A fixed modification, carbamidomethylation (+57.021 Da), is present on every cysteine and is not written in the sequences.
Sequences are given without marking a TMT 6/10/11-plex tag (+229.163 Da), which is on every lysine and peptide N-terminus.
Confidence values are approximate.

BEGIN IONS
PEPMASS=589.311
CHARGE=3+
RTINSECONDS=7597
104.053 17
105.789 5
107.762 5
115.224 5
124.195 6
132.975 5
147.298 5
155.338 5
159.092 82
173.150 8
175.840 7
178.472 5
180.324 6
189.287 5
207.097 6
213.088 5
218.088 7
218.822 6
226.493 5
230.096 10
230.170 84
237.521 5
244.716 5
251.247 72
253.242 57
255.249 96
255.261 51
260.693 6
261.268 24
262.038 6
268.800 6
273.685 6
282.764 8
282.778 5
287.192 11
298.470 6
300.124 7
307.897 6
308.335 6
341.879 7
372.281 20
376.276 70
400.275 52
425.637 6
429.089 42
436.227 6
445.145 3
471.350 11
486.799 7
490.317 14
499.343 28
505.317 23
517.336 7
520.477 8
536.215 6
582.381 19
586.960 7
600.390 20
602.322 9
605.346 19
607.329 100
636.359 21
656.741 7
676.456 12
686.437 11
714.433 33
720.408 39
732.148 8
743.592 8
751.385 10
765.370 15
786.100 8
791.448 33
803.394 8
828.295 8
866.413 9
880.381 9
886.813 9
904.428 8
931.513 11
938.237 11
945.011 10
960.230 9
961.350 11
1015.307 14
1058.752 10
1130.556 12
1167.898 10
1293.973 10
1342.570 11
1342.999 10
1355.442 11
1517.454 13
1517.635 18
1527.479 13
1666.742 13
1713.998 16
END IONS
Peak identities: 376.276 (y1+); 505.317 (y2+); 636.359 (y3+); 751.385 (y4+); 866.413 (y5+); 287.192 (b1+); 400.275 (b2+); 499.343 (b3+); 600.390 (b4+); 714.433 (b5+); 1130.556 (b8+); 582.381 (b4-H2O+); 372.281 (a2+); 471.350 (a3+); 686.437 (a5+); 104.053 (immonium M); 159.092 (immonium W); 230.170 (intact tag)
Best match: GIVTNWDDMEK
Estimated confidence: 99%
Modified residues: only the fixed ones; Elemental formula: C72[13C]8H126N16[15N]2O24S; Intensity explained: 33%; Cleavages seen: 10 of 10; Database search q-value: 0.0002; Stretches of unproven order: none

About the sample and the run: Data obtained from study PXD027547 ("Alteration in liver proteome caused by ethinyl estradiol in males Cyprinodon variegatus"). The biological material was derived from Cyprinodon variegatus. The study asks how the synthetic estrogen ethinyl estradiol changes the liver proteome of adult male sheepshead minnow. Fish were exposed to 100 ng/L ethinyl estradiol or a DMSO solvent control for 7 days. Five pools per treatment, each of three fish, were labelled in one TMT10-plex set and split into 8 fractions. The sample: run type: fraction series; material: liver; sex: male; TMT mix: 5 ethinyl estradiol 100 ng/L pools and 5 solvent control (DMSO) pools; time: 7 days exposure. Proteins were digested with trypsin. Mass spectrometer used: LTQ Orbitrap Elite.